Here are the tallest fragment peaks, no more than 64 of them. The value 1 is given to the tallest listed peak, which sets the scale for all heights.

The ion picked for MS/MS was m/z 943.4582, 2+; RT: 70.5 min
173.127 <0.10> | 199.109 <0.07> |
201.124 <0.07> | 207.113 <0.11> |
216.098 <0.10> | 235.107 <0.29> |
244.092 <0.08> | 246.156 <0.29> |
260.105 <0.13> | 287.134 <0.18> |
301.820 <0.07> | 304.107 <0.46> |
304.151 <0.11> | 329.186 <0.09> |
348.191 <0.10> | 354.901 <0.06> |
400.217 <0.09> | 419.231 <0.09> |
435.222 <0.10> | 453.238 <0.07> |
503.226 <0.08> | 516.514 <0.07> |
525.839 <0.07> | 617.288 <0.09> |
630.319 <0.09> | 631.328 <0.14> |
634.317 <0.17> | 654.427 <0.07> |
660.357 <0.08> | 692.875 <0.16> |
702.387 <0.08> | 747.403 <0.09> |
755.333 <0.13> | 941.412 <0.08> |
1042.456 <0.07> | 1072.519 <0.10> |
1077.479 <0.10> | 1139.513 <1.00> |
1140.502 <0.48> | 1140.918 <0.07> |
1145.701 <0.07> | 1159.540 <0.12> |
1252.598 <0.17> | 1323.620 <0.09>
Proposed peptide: AYLSQALPTWGYSSDAR - 0.99
Modified residues: none | Monoisotopic mass: 1884.9006 Da | Bonds covered: 10 of 16 | Protein match: F-box only protein 7 (FBXO7, Q2T9S7) | Residues: 28-44 | Protein's organism: Bos taurus | Neutral mass: 1884.902 Da
Annotated peaks:
int LS-CO: 173.127
int PT: 199.109
int LS: 201.124
a2: 207.113
int SQ: 216.098
b2: 235.107
y2: 246.156
int SQA: 287.134
b3: 348.191
int LSQA: 400.217
b4: 435.222
b6-NH3: 617.288
b6: 634.317
b7: 747.403
y7: 755.333
y8: 941.412
y9: 1042.456
y10: 1139.513
y11: 1252.598
y12: 1323.620

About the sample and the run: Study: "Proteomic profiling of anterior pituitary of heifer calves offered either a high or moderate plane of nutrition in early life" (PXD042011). Material from Bos taurus was analysed. The sample: material: anterior pituitary; time: 21 weeks of age. Peptides were generated by digestion with trypsin. Recorded with HCD fragmentation (instrument: Q Exactive HF).